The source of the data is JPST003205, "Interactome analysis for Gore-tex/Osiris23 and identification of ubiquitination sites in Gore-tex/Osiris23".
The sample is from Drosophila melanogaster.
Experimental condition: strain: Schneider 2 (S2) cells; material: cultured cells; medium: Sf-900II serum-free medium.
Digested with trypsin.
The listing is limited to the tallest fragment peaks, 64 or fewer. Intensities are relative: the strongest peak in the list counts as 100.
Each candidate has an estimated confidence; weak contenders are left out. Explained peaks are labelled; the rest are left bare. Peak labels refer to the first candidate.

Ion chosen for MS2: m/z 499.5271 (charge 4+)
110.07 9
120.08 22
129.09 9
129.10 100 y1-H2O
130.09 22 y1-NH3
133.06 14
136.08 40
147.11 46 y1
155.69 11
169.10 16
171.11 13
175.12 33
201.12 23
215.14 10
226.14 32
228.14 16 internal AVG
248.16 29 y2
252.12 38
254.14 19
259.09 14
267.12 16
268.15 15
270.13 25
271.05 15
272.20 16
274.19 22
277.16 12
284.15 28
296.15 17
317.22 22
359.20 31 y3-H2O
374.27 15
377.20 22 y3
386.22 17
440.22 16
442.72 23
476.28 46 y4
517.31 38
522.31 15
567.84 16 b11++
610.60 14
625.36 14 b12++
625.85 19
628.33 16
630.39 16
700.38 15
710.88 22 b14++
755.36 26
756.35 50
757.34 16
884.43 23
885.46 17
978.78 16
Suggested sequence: VLRPTKPAVGDDGNVVETK
Assignment confidence: fairly high, 90%
Other possibilities: none in contention
Mods: none; Formula: C86H147N25O29; Theoretical neutral mass: 1994.0797 Da; Explained intensity: 30%; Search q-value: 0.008; Protein match: Dynein heavy chain, cytoplasmic (Dhc64C, P37276); Residues the ladder does not order: V1-D11, G13-N14